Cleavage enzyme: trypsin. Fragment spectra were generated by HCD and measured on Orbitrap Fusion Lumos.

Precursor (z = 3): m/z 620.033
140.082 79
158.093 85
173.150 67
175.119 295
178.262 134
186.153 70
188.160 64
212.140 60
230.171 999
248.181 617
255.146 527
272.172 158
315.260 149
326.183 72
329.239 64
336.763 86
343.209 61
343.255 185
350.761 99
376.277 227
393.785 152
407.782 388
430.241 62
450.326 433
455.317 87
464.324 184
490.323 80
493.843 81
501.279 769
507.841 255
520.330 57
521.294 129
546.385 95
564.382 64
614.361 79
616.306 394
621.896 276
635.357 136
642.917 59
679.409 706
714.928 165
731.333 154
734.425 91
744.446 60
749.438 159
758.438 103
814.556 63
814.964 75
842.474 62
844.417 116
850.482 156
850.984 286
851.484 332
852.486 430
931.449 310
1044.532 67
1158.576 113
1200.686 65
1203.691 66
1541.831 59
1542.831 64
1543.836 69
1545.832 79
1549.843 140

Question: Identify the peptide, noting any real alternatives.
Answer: {"[TMT6plex]-LK[TMT6plex]NISLDDASAPR": "99%"}

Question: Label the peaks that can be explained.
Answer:
y1-NH3+	158.093
y1+	175.119
tag ion	230.171
y2-NH3+	255.146
y2+	272.172
a1+	315.260
y3-NH3+	326.183
y3+	343.209
b1+	343.255
b2++	350.761
b3++	407.782
y4+	430.241
b4-H2O++	455.317
b4++	464.324
y5+	501.279
b5++	507.841
b6++	564.382
p-NH3+++	614.361
y6+	616.306
b7++	621.896
b8++	679.409
b9++	714.928
y7+	731.333
b10-H2O++	749.438
b10++	758.438
b3+	814.556
y8+	844.417
y9+	931.449
y10+	1044.532
y11+	1158.576

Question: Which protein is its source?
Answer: Cold shock domain-containing protein E1 (H671_1g3182, A0A061IHC9), residues 892 to 904; it is shared, with other genes numbering 2.

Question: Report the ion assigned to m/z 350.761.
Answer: What appears at m/z 350.761 is b2++, namely the first 2 residues (LK), charge 2+.